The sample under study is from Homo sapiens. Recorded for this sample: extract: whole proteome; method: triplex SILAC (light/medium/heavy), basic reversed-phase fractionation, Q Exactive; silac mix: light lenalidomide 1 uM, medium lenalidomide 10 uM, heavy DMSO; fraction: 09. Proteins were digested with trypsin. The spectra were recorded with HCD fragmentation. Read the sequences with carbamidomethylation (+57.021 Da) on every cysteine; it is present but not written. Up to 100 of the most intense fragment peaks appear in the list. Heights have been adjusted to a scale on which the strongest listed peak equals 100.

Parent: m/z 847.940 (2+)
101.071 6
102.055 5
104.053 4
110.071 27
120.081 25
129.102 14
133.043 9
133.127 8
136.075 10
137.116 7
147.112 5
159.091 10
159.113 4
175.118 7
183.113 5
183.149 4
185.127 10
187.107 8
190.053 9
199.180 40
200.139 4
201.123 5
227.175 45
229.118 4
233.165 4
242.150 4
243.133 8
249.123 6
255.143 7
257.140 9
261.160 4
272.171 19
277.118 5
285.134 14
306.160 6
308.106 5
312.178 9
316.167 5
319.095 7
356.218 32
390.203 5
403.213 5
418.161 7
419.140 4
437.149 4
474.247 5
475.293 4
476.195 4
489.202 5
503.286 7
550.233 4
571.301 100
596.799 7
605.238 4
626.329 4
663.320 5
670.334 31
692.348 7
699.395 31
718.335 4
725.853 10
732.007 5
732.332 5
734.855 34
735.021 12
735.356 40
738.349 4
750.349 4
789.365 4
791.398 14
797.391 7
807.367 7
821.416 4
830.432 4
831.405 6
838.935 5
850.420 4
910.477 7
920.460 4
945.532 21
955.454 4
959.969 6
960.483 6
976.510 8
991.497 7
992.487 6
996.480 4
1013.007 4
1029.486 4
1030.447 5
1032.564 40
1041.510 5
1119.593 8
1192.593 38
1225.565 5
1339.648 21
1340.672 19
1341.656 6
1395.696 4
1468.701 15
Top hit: LLEFCSVFKPAMPR - 99%
Molecular formula: C78H123N19O19S2 | Calculated monoisotopic mass: 1693.8684 Da | Explained intensity: 64% | Backbone bonds with an ion: 12 of 13 | Organism: Homo sapiens | Observed mass: 1693.865 Da
Peaks accounted for:
102.055	imm. E
104.053	imm. M
120.081	imm. F
133.043	imm. C(cam)
159.113	int SV-CO
175.118	y1
187.107	int SV
199.180	a2
227.175	b2
243.133	int LE
249.123	int EF-CO
255.143	y2-NH3
272.171	y2
277.118	int EF
308.106	int FC
356.218	b3
390.203	int LEF
403.213	y3
419.140	int EFC-H2O
437.149	int EFC
474.247	y4
475.293	a4
503.286	b4
550.233	int LEFC
571.301	y5
596.799	y10++
663.320	b5
670.334	y11++
699.395	y6
725.853	y12-H2O++
732.332	b6-H2O
734.855	y12++
735.356	y12++ isotope
750.349	b6
791.398	y13++
831.405	b7-H2O
838.935	precursor-H2O++
945.532	y8
996.480	b8
1032.564	y9
1192.593	y10
1339.648	y11
1468.701	y12